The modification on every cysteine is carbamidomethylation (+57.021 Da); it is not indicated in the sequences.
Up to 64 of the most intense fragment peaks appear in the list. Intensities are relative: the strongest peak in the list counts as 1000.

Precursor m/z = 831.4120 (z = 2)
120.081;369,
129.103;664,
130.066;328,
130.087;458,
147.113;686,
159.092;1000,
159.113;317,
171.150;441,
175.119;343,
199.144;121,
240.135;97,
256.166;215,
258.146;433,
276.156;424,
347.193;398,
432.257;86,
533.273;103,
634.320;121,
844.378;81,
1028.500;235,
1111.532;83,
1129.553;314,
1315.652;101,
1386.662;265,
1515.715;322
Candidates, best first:
  SVDDGVRDAITWAEK - good, 90%
Modifications: none; Chemical formula: C71H112N20O26; Calculated monoisotopic mass: 1660.8057 Da; Backbone bonds with an ion: 6 of 14; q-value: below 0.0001; Precursor neutral mass: 1660.809 Da
What each peak is:
120.081;369 <none>,
129.103;664 <y1-H2O>,
130.066;328 <none>,
130.087;458 <y1-NH3>,
147.113;686 <y1>,
159.092;1000 <imm(W)>,
159.113;317 <a2>,
171.150;441 <none>,
175.119;343 <none>,
199.144;121 <none>,
240.135;97 <none>,
256.166;215 <none>,
258.146;433 <y2-H2O>,
276.156;424 <y2>,
347.193;398 <y3>,
432.257;86 <none>,
533.273;103 <y4>,
634.320;121 <y5>,
844.378;81 <b8>,
1028.500;235 <b10>,
1111.532;83 <b11-H2O>,
1129.553;314 <b11>,
1315.652;101 <none>,
1386.662;265 <b13>,
1515.715;322 <b14>

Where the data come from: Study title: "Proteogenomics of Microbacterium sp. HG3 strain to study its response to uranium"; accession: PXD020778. This sample is of Microbacterium sp. origin. The sample: strain: HG3. The sample was digested using trypsin. Acquisition instrument: Q Exactive HF.